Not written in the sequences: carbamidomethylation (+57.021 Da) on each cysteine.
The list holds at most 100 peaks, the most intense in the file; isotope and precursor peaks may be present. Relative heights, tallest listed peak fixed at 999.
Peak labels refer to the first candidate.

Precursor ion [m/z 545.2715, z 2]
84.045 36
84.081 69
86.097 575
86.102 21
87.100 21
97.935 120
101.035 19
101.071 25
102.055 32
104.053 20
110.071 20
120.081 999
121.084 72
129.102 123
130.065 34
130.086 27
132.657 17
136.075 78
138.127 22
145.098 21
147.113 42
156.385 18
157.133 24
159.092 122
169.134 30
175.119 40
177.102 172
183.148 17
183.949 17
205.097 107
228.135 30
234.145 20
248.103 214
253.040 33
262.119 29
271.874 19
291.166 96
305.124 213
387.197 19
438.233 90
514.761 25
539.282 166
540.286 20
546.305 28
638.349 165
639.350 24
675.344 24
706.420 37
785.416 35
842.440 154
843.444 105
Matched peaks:
  84.081 imm(K-NH3)
  101.035 b_1
  120.081 imm(F)
  121.084 imm(F) iso1
  129.102 y_1-H2O
  130.086 y_1-NH3
  147.113 y_1
  177.102 int(FG-CO)
  205.097 int(FG)
  234.145 y_2
  248.103 b_2
  291.166 y_3
  305.124 b_3
  438.233 y_4
  539.282 y_5
  540.286 y_5 iso1
  638.349 y_6
  639.350 y_6 iso1
  785.416 y_7
  842.440 y_8
  843.444 y_8 iso1
Best candidate: (carb)-GFGFVTFGSK
Match probability: 85%
Other contenders: another sequence or form (confidence 15%)
PTMs: carbamylation on the N-terminus
Chemical formula: C52H72N12O14
Calculated monoisotopic mass: 1088.5291 Da
Matched intensity: 65%
Cleavages seen: 9 of 9
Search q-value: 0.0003
Neutral mass: 1088.528 Da
Residues whose order the peaks leave open: none

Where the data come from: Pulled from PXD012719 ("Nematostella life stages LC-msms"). Sample origin: Nematostella vectensis. The study compares proteomes, especially toxin abundances, across life stages of the sea anemone Nematostella vectensis. Unfertilized eggs (4 replicates) were re-run separately from other stages to avoid carry-over of abundant adult toxins, and one adult female sample was re-run for comparability with the earlier dataset. The proteins underwent trypsin digestion. These are HCD spectra acquired on Q Exactive.